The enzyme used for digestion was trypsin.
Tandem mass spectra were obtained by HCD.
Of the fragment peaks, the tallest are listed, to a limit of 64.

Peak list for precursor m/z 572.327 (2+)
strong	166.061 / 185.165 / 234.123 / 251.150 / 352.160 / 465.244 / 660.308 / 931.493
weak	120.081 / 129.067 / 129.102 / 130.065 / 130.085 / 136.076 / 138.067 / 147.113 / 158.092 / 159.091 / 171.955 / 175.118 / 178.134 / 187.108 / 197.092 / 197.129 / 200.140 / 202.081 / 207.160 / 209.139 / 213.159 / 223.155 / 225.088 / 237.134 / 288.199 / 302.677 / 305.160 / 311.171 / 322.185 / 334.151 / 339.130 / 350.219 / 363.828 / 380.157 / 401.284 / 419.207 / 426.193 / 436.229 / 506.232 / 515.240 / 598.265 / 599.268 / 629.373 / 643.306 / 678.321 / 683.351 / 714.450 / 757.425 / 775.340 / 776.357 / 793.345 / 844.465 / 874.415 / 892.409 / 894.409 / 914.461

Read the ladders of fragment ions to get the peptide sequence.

The 2+ precursor at m/z 572.327 corresponds to a neutral mass of 1142.639 Da.

y ladder (C-terminus first), start = water + proton (19.018):
y1 175.118: +156.100 = R
y2 288.199: +113.081 = L/I
y3 401.284: +113.085 = L/I
y5 629.373: +228.089 = a gap, perhaps M + P, or N + N
y6 757.425: +128.052 = Q
y7 844.465: +87.040 = S
y8 931.493: +87.028 = S
Remaining mass between the last y ion and MH+: 212.15 = a gap, perhaps L/I + V

From these steps alone: [gap 212.15]SSQ[gap 228.089]LLR. I and L are not distinguished.

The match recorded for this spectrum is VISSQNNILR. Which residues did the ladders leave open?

Gap 212.15 -> VI (212.152)
Gap 228.089 -> NN (228.086)
Whole peptide: calculated 1142.641 Da, measured 1142.639.

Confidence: near certain, 99%
Fragment matches: y1 175.118; y2 288.199; y3 401.284; y5 629.373; y6 757.425; y7 844.465; y8 931.493; b2 213.159; y1-NH3 158.092; y8-NH3 914.461; a2 185.165